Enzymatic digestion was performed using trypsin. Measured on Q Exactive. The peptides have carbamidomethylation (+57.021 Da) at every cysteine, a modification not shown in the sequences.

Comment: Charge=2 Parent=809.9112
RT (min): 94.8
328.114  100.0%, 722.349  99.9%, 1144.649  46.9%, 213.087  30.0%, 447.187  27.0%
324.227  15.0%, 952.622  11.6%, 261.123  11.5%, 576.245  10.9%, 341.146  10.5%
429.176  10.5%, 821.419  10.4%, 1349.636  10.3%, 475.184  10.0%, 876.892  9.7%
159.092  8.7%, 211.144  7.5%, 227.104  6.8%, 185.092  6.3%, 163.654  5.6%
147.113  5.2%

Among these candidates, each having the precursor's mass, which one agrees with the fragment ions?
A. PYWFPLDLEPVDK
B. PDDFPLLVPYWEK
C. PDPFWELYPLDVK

B.

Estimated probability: 99%
Peak labels: {"147.11": "y1", "722.35": "y5", "821.42": "y6", "1144.65": "y9", "213.09": "b2", "328.11": "b3", "475.18": "b4", "185.09": "a2", "447.19": "a4", "211.14": "internal PL", "261.12": "internal PY", "324.23": "internal PLL", "576.25": "internal PYWE", "159.09": "imm(W)"}